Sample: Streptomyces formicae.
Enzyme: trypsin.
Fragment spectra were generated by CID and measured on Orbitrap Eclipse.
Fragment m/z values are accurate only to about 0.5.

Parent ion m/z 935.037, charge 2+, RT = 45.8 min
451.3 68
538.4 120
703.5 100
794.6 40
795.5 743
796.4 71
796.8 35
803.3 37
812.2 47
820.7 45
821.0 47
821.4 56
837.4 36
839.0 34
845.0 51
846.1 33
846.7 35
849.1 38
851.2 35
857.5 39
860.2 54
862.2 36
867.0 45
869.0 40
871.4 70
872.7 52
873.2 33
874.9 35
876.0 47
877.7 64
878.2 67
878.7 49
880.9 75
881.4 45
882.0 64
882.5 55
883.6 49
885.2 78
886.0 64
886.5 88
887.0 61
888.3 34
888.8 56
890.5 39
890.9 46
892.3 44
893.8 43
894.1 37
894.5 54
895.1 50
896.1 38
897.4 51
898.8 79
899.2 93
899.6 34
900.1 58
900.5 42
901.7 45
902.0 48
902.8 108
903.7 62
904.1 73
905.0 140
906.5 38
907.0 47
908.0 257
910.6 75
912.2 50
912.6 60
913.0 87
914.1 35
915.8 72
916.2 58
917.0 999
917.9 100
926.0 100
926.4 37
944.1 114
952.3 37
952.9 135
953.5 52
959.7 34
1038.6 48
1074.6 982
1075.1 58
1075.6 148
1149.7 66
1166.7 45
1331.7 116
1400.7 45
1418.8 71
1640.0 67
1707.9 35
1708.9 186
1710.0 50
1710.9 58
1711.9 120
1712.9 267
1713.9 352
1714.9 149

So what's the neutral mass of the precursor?
The value is 1868.059 Da, the product of (m/z − 1.00728) and 2.

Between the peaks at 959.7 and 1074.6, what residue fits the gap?
The gap equals 114.9 and corresponds to aspartate (D), which has a residue mass of 115.0.

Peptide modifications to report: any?
Modified: yes (a TMTpro tag on the N-terminus and a TMTpro tag on K12).

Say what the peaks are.
1074.6 = b7+ | 795.5 = y5+ | 538.4 = y2+ | 1331.7 = b10+ | 926.0 = precursor-H2O++ | 703.5 = b3+ | 910.6 = y6+ | 796.4 = y5+ isotope | 1418.8 = b11+ | 451.3 = y1+ | 1149.7 = y9-NH3+ | 1038.6 = y8+ | 1166.7 = y9+ | 1400.7 = b11-H2O+ | 959.7 = b6+

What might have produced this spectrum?
1. (tmtpro)-RIEQGADGTVSK(tmtpro)	99%